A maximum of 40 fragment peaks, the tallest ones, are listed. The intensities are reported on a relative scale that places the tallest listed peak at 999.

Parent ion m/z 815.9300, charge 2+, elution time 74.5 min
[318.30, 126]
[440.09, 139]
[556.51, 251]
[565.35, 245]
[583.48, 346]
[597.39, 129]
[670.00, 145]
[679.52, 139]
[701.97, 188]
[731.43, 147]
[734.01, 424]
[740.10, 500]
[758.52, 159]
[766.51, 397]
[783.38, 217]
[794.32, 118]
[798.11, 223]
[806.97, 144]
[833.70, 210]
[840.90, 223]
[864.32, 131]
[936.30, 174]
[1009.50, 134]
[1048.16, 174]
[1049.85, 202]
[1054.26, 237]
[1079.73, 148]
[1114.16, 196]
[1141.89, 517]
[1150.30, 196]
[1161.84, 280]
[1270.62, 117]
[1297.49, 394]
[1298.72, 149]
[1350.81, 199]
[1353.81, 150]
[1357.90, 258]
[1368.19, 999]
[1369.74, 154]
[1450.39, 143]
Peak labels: none made
Putative peptide: none found
Observed mass: 1629.845 Da

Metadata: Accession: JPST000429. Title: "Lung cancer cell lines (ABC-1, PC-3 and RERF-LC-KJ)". Derived from Homo sapiens. Experimental condition: strain: RERF-LC-KJ; material: cells; health: lung adenocarcinoma. The protein sample was treated with trypsin for digestion. The mass spectrometer used was LTQ Orbitrap, with CID as the fragmentation method. Fragments were measured at unit resolution, so match them within 0.5 m/z.